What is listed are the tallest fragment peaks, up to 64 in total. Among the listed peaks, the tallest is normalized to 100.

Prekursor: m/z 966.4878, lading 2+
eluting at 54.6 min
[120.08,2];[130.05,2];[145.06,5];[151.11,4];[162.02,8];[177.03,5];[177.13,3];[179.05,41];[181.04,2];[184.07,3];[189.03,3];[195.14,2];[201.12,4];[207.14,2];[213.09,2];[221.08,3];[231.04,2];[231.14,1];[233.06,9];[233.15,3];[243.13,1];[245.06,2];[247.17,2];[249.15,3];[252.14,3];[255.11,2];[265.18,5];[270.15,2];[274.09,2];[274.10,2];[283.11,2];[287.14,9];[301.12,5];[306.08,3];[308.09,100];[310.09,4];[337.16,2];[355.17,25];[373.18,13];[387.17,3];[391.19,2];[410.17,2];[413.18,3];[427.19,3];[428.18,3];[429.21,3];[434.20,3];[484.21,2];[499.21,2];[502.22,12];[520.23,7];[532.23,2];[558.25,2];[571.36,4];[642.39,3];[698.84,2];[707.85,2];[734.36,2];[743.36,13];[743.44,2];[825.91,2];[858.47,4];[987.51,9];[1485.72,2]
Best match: RVTTIATDEPDSQALISD
Posterior probability: 90%
Also possible: none close
Modified residues: none; Formula: C80H134N22O33; Precursor mass error: +6.6 ppm; Matched intensity: 12%; Backbone bonds with an ion: 8 of 17; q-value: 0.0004; Protein: V-set and immunoglobulin domain containing 4 (Vsig4, F6TUL9); Measured neutral mass: 1930.961 Da; Order taken from the database: R1-I5, P10-Q13, S17-D18
Annotation:
y_2: 221.08
b_5: 571.36
b_6: 642.39
b_13-H2O++: 698.84
b_13++: 707.85
b_14-H2O++: 734.36
b_14++: 743.36
b_7: 743.44
b_8: 858.47
b_9: 987.51
b_14: 1485.72

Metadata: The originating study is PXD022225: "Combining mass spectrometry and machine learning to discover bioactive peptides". The sample analysed here came from Mus musculus. The experiment did not involve protease digestion of the sample. Spectra were acquired by HCD fragmentation.